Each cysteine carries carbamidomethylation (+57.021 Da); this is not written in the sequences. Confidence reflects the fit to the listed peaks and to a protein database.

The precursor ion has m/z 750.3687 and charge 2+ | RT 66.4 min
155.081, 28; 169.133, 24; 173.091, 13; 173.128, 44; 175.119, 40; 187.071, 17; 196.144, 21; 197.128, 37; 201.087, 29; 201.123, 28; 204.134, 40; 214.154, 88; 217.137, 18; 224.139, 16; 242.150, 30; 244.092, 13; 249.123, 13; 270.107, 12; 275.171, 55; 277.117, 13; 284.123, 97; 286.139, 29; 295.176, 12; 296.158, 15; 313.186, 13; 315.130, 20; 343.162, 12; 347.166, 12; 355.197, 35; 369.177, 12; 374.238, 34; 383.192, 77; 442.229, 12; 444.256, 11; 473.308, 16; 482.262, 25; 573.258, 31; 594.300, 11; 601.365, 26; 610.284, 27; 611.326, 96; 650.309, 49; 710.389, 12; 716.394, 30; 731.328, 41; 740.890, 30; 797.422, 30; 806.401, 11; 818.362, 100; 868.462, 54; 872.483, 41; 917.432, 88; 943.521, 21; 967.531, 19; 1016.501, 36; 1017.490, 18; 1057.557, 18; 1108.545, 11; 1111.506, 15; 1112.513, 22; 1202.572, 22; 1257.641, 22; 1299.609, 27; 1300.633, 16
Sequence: SLPGEVVSGTPEGDR
Probability correct: 99%
Not ruled out: none found
Modified residues: none
Formula: C62H102N18O25
Calculated mass: 1498.7264 Da
Error: -2.3 ppm
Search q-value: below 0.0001
Residues the ladder does not order: S1-L2, G9-T10, P11-E12, G13-D14
Labelled peaks:
155.081, 28 ?; 169.133, 24 ?; 173.091, 13 ?; 173.128, 44 a2; 175.119, 40 y1; 187.071, 17 ?; 196.144, 21 ?; 197.128, 37 ?; 201.087, 29 ?; 201.123, 28 b2; 204.134, 40 ?; 214.154, 88 ?; 217.137, 18 ?; 224.139, 16 ?; 242.150, 30 ?; 244.092, 13 ?; 249.123, 13 ?; 270.107, 12 ?; 275.171, 55 ?; 277.117, 13 ?; 284.123, 97 int(PGE); 286.139, 29 int(GEV); 295.176, 12 ?; 296.158, 15 ?; 313.186, 13 ?; 315.130, 20 ?; 343.162, 12 int(SGTP); 347.166, 12 y3; 355.197, 35 b4; 369.177, 12 ?; 374.238, 34 ?; 383.192, 77 int(PGEV); 442.229, 12 ?; 444.256, 11 ?; 473.308, 16 ?; 482.262, 25 int(PGEVV); 573.258, 31 y5; 594.300, 11 ?; 601.365, 26 ?; 610.284, 27 ?; 611.326, 96 ?; 650.309, 49 y13^2+; 710.389, 12 ?; 716.394, 30 ?; 731.328, 41 y7; 740.890, 30 ?; 797.422, 30 ?; 806.401, 11 ?; 818.362, 100 y8; 868.462, 54 ?; 872.483, 41 ?; 917.432, 88 y9; 943.521, 21 ?; 967.531, 19 ?; 1016.501, 36 y10; 1017.490, 18 ?; 1057.557, 18 ?; 1108.545, 11 ?; 1111.506, 15 ?; 1112.513, 22 ?; 1202.572, 22 y12; 1257.641, 22 ?; 1299.609, 27 y13; 1300.633, 16 ?
Likely also present: QIAENAGVDGAVVAGK [z=2] - 204.134 y2 | 242.150 b2 | 275.171 y3 | 313.186 b3 | 374.238 y4 | 442.229 b4 | 473.308 y5 | 601.365 y7 | 716.394 y8 | 872.483 y10 | 943.521 y11 | 1057.557 y12 | 1257.641 y14

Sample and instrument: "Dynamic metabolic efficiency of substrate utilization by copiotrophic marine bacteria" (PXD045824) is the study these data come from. Organisms in this study: Alteromonas macleodii and Ruegeria pomeroyi DSS-3. Protease: trypsin. Run on Orbitrap Fusion.